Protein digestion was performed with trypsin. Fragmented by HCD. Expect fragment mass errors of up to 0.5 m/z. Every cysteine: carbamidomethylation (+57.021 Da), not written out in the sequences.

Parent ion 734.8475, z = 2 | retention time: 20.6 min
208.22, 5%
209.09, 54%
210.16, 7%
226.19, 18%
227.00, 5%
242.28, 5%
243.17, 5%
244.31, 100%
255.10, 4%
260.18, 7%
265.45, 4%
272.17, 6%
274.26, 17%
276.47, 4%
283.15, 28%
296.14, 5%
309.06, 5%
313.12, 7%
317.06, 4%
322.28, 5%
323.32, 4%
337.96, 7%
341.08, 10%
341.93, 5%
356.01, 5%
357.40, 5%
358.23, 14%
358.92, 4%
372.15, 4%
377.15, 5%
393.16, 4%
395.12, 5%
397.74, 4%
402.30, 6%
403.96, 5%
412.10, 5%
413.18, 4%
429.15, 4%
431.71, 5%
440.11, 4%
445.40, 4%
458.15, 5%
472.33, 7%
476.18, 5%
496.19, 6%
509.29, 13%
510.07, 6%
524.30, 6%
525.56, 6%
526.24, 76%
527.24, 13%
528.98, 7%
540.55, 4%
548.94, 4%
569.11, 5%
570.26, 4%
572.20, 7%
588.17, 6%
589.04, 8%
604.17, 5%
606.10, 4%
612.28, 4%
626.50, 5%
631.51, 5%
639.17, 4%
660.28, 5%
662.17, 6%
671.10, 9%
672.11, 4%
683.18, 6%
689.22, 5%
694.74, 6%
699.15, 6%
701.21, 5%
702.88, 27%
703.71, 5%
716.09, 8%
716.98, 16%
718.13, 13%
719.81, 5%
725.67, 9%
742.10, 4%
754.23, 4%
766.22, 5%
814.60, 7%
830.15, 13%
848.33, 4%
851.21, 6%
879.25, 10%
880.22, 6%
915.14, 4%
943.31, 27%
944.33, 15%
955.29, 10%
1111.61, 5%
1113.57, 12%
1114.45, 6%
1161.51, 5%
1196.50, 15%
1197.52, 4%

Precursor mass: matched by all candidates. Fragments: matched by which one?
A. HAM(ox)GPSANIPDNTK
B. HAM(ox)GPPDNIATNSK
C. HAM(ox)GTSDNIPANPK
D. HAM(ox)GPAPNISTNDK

Answer: C (HAM(ox)GTSDNIPANPK).

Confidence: 0.99
Fragment matches:
209.09	b2
226.19	y2-H2O
244.31	y2
341.08	y3-NH3
356.01	b3
358.23	y3
395.12	b4-H2O
429.15	y4
496.19	b5-H2O
509.29	y5-NH3
526.24	y5
527.24	y5 isotope
716.09	b7
725.67	precursor-H2O^2+
830.15	b8
943.31	b9
944.33	b9 isotope
955.29	y9
1113.57	y11
1114.45	y11 isotope